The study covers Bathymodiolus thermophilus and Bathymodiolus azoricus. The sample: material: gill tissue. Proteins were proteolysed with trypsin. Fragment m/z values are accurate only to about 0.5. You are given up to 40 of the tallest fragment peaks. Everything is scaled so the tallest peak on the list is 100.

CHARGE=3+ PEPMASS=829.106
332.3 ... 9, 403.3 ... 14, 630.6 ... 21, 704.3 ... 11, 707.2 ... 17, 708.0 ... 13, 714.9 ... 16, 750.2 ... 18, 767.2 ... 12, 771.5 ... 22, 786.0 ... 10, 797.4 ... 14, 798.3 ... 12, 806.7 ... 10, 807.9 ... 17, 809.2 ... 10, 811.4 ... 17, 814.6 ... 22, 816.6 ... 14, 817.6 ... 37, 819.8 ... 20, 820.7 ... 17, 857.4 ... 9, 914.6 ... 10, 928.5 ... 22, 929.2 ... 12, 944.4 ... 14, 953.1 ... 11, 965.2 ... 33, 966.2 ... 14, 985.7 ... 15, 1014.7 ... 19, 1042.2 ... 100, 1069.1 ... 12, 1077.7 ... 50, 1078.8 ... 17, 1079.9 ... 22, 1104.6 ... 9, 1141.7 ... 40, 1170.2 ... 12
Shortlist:
* IFSGNANPQLSGEIISNLNIAQGK	fairly confident
Modified residues: none
Formula: C108H177N31O36
Monoisotopic mass: 2484.2973 Da
Cleavages seen: 10 of 23
Measured neutral mass: 2484.296 Da
Interpreted peaks: 332.3 -> y3+; 403.3 -> y4+; 857.4 -> y8+; 944.4 -> y9+; 704.3 -> b7+; 714.9 -> b14++; 771.5 -> b15++; 928.5 -> b18++; 985.7 -> b19++; 1042.2 -> b20++; 1077.7 -> b21++; 1141.7 -> b22++; 1170.2 -> b23++